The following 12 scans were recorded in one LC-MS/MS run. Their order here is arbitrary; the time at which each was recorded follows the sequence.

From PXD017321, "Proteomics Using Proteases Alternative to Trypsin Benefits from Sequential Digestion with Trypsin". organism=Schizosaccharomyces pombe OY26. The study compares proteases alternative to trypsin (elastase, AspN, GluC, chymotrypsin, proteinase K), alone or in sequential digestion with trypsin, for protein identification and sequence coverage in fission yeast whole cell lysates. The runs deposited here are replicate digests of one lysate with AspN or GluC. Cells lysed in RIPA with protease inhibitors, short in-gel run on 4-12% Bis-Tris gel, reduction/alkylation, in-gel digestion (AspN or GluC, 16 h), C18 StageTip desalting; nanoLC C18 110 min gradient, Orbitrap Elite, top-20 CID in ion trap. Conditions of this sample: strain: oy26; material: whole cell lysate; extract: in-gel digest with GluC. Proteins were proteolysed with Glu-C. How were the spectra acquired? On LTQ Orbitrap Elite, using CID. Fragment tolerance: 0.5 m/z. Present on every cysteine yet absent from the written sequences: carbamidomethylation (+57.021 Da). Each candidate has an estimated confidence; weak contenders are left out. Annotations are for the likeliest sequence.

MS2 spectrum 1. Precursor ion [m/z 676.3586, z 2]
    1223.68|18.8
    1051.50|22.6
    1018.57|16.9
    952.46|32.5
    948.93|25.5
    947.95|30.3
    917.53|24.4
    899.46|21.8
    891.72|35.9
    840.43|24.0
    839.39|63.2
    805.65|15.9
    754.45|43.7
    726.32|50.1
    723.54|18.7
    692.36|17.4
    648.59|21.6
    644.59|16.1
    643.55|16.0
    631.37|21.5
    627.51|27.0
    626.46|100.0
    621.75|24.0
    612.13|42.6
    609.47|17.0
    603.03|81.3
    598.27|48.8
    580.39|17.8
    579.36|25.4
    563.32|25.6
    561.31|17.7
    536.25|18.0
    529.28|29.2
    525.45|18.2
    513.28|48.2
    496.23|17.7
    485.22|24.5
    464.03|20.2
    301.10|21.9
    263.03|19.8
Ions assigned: 263.03 = y2+; 598.27 = y5+; 726.32 = y6+; 839.39 = y7+; 952.46 = y8+; 1051.50 = y9+; 1223.68 = y11+; 612.13 = y11++; 301.10 = b3+; 513.28 = b5+; 626.46 = b6+; 754.45 = b7+; 917.53 = b8+; 1018.57 = b9+; 603.03 = b11++; 496.23 = b5-NH3+; 899.46 = b8-H2O+; 485.22 = a5+; 627.51 = b6+ M+1; 840.43 = y7+ M+1
Possible peptides:
- KGDVILKYTADE | 99%
tR = 61.3 min

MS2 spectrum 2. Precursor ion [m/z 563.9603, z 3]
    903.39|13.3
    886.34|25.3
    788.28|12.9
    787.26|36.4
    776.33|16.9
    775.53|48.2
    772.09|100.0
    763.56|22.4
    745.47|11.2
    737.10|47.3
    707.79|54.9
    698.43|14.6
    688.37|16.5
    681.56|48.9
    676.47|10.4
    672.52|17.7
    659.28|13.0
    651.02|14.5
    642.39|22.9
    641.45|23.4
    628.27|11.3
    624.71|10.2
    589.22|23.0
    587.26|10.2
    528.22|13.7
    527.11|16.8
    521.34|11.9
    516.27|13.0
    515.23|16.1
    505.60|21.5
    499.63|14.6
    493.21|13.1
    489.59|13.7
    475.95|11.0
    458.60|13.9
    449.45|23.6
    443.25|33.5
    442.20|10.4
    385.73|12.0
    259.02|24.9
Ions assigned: 589.22 = y5+; 688.37 = y6+; 775.53 = y7+; 903.39 = y8+; 681.56 = y12++; 745.47 = y13++; 659.28 = b6+; 787.26 = b7+; 458.60 = b8++; 651.02 = b12++; 707.79 = b13++; 772.09 = b14++; 259.02 = y2-H2O+; 527.11 = b5-H2O+; 698.43 = b13-H2O++; 443.25 = y8-H2O++ or y4-H2O+; 776.33 = y7+ M+1; 788.28 = b7+ M+1
Possible peptides:
- [Acetyl]-SAKSENKQSVKALEE | 99%
tR = 43.1 min

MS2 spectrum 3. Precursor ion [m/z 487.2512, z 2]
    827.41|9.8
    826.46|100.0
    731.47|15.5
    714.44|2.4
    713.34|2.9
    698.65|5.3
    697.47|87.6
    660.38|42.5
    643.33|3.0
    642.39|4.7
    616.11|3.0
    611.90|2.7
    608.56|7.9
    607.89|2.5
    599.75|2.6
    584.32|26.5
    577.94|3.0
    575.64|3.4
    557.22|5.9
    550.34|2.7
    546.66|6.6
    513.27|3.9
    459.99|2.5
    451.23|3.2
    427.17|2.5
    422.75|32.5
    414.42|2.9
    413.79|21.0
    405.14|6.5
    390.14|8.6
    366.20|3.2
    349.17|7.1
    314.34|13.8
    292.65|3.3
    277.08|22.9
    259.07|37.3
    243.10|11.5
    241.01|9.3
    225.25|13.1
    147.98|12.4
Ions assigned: 147.98 = y1+; 277.08 = y2+; 390.14 = y3+; 660.38 = y5+; 731.47 = y6+; 366.20 = y6++; 422.75 = y7++; 243.10 = b2+; 314.34 = b3+; 584.32 = b5+; 697.47 = b6+; 826.46 = b7+; 259.07 = y2-H2O+; 642.39 = y5-H2O+; 713.34 = y6-H2O+; 225.25 = b2-H2O+; 413.79 = b7++ or y7-H2O++; 698.65 = b6+ M+1; 827.41 = b7+ M+1
Possible peptides:
- [Acetyl]-SLANRIEE | 99%
tR = 75.9 min

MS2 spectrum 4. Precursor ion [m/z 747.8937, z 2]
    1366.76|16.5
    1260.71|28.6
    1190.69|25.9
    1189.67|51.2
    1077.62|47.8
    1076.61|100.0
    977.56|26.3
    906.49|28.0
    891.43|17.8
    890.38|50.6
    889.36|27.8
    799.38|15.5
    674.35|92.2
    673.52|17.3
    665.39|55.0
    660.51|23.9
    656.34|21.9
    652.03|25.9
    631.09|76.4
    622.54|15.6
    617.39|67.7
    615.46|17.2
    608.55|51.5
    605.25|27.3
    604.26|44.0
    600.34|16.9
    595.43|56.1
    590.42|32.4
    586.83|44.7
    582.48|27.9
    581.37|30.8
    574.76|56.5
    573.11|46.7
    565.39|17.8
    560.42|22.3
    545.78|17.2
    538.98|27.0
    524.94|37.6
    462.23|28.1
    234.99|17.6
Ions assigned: 234.99 = y2+; 1366.76 = y13+; 462.23 = b4+; 590.42 = b5+; 906.49 = b8+; 977.56 = b9+; 1076.61 = b10+; 538.98 = b10++; 1189.67 = b11+; 595.43 = b11++; 1260.71 = b12+; 631.09 = b12++; 674.35 = b13++; 660.51 = b6-NH3+; 889.36 = b8-NH3+; 1077.62 = b10+ M+1; 1190.69 = b11+ M+1
Possible peptides:
- KYGLKSNDAVLASE | 99%
tR = 57.3 min

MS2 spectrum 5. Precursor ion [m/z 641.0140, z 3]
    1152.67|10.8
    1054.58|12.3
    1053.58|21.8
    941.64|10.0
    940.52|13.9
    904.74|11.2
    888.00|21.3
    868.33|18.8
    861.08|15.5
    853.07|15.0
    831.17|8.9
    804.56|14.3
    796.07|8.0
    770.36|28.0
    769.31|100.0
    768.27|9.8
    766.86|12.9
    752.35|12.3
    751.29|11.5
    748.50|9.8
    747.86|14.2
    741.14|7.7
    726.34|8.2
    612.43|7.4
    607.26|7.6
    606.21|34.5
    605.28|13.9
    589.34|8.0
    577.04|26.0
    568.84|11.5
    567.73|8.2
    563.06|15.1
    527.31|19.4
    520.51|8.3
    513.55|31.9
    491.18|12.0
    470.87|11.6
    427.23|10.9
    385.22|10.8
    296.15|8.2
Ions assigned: 491.18 = y4+; 606.21 = y5+; 769.31 = y6+; 385.22 = y6++; 868.33 = y7+; 747.86 = y13++; 804.56 = y14++; 861.08 = y15++; 904.74 = y16++; 427.23 = b4+; 612.43 = b6+; 940.52 = b9+; 470.87 = b9++; 1053.58 = b10+; 527.31 = b10++; 1152.67 = b11+; 577.04 = b11++; 766.86 = b14++; 751.29 = y6-H2O+; 752.35 = y6-NH3+; 796.07 = y14-NH3++; 296.15 = b3-H2O+; 607.26 = y5+ M+1; 770.36 = y6+ M+1; 941.64 = b9+ M+1; 1054.58 = b10+ M+1
Possible peptides:
- ISLLGKVNDLVYDTKNE | 99%
tR = 93.1 min

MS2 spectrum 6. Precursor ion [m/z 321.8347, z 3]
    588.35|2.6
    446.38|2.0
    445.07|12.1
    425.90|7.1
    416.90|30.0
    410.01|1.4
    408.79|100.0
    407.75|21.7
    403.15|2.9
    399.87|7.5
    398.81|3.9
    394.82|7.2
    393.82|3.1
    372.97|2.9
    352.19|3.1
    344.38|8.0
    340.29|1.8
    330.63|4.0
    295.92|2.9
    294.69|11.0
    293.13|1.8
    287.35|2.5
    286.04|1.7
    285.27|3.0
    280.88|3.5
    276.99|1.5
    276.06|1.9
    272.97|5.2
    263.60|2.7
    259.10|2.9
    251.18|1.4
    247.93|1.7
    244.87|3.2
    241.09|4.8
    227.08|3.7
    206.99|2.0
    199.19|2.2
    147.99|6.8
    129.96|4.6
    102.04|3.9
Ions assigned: 147.99 = y1+; 425.90 = y7++; 227.08 = b2+; 588.35 = b5+; 294.69 = b5++; 344.38 = b6++; 408.79 = b7++; 259.10 = y2-H2O+; 416.90 = y7-H2O++; 199.19 = a2+
Possible peptides:
- ILHSHVEE | 99%
tR = 34.6 min

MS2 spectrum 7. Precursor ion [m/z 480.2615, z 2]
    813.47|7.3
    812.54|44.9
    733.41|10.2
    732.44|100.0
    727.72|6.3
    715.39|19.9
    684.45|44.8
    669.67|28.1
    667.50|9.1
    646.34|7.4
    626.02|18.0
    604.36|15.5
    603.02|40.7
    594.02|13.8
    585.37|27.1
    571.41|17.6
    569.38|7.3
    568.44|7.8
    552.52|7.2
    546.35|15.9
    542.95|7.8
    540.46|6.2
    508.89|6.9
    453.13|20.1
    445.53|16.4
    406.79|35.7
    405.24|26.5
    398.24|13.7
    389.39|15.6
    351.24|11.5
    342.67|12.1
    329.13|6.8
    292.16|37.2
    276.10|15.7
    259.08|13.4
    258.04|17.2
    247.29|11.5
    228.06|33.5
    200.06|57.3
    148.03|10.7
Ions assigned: 148.03 = y1+; 276.10 = y2+; 389.39 = y3+; 604.36 = y5+; 732.44 = y6+; 228.06 = b2+; 571.41 = b5+; 684.45 = b6+; 812.54 = b7+; 406.79 = b7++; 715.39 = y6-NH3+; 667.50 = b6-NH3+; 200.06 = a2+; 733.41 = y6+ M+1; 813.47 = b7+ M+1
Possible peptides:
- NIKSQLQE | 95%
tR = 43.7 min

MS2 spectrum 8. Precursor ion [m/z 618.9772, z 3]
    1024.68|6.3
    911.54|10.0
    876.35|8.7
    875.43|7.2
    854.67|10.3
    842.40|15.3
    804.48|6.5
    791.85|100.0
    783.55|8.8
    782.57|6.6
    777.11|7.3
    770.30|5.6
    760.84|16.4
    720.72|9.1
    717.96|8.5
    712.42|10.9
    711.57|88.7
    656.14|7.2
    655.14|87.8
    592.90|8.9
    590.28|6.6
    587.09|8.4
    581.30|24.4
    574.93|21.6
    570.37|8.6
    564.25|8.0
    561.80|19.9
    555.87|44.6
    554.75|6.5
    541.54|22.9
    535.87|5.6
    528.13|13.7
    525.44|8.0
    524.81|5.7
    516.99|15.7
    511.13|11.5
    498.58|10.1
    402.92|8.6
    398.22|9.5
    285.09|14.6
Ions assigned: 285.09 = y2+; 398.22 = y3+; 511.13 = y4+; 804.48 = y6+; 402.92 = y6++; 516.99 = y8++; 655.14 = y10++; 711.57 = y11++; 791.85 = y12++; 528.13 = y12+++; 842.40 = y13++; 561.80 = y13+++; 854.67 = b14++; 782.57 = y12-H2O++; 555.87 = y13-H2O+++; 777.11 = b13-H2O++
Possible peptides:
- DGTCLLYIDRHLIHE | 99%
tR = 87.0 min

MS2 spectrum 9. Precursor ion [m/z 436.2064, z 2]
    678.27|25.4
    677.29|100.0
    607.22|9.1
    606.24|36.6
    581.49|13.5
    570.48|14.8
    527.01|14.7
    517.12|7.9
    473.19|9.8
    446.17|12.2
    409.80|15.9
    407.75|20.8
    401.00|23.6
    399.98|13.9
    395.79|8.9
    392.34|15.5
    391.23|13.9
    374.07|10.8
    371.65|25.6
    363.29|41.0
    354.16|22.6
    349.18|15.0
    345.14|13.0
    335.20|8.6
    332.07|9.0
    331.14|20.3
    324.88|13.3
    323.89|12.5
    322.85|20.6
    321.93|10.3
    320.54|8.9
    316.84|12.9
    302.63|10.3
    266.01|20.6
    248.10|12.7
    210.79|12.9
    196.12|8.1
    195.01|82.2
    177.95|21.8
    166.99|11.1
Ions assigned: 391.23 = y3+; 606.24 = y5+; 677.29 = y6+; 407.75 = y7++; 195.01 = b2+; 266.01 = b3+; 248.10 = b3-H2O+; 335.20 = b4-H2O+; 166.99 = a2+; 607.22 = y5+ M+1; 678.27 = y6+ M+1
Possible peptides:
- GHASKWGE | 99%
tR = 29.8 min

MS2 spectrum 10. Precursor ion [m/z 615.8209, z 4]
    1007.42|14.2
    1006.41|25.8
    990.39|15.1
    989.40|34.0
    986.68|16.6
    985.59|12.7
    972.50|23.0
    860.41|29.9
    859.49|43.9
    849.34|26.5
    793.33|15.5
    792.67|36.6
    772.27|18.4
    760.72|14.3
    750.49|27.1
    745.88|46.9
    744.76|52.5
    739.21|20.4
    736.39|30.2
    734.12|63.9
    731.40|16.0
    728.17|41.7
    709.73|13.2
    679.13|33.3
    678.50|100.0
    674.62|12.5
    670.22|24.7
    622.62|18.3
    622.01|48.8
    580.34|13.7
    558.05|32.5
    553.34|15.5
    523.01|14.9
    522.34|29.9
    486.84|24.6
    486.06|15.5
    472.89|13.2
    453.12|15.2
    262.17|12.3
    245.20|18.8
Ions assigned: 262.17 = y2+; 1006.41 = y8+; 553.34 = y9++; 709.73 = y12++; 744.76 = y13++; 859.49 = b8+; 972.50 = b9+; 486.84 = b9++; 522.34 = b10++; 558.05 = b11++; 622.01 = b12++; 678.50 = b13++; 728.17 = b14++; 792.67 = b15++; 734.12 = b20+++; 860.41 = b8+ M+1; 1007.42 = y8+ M+1
Possible peptides:
- VIAKYVANIAAQLVEEKDNENE | 99%
tR = 100.4 min

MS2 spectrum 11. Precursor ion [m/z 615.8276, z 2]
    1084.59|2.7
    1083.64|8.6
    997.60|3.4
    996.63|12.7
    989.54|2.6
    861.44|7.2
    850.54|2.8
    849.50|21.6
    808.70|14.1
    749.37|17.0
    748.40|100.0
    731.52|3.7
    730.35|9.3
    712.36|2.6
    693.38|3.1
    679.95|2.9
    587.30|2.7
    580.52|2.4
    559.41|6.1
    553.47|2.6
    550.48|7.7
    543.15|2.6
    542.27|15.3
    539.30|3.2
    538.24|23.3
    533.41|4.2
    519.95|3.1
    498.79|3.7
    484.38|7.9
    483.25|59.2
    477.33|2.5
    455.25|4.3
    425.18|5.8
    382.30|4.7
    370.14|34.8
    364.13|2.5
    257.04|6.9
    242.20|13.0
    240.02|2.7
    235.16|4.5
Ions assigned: 235.16 = y2+; 382.30 = y3+; 538.24 = y4+; 748.40 = y6+; 861.44 = y7+; 989.54 = y8+; 559.41 = y9++; 242.20 = b2+; 370.14 = b3+; 483.25 = b4+; 693.38 = b6+; 849.50 = b7+; 996.63 = b8+; 1083.64 = b9+; 542.27 = b9++; 364.13 = y3-H2O+; 730.35 = y6-H2O+; 455.25 = a4+; 484.38 = b4+ M+1; 539.30 = y4+ M+1; 731.52 = y6-H2O+ M+1; 749.37 = y6+ M+1; 850.54 = b7+ M+1; 997.60 = b8+ M+1; 1084.59 = b9+ M+1
Possible peptides:
- [Acetyl]-AQQLPIRFSE | 99%
tR = 106.0 min

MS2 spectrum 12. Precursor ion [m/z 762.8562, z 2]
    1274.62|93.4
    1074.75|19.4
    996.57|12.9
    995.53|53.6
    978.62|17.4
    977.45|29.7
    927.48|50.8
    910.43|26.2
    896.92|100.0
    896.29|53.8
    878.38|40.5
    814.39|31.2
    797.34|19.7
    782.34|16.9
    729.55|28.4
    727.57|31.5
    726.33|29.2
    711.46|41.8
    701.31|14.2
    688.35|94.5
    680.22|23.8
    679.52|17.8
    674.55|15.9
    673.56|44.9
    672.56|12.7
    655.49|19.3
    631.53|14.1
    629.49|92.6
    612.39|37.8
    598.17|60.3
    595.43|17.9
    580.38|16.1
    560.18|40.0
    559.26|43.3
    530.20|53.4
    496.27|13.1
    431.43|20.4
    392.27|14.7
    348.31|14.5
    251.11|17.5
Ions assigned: 251.11 = y2+; 598.17 = y5+; 711.46 = y6+; 782.34 = y7+; 896.29 = y8+; 995.53 = y9+; 431.43 = b4+; 530.20 = b5+; 629.49 = b6+; 814.39 = b8+; 927.48 = b9+; 1074.75 = b10+; 1274.62 = b12+; 580.38 = y5-H2O+; 977.45 = y9-H2O+; 612.39 = b6-NH3+; 726.33 = b7-NH3+; 797.34 = b8-NH3+; 910.43 = b9-NH3+; 978.62 = y9-H2O+ M+1; 996.57 = y9+ M+1
Possible peptides:
- NNSDVVNAIM[Oxidation]SLTM | 99%
tR = 121.7 min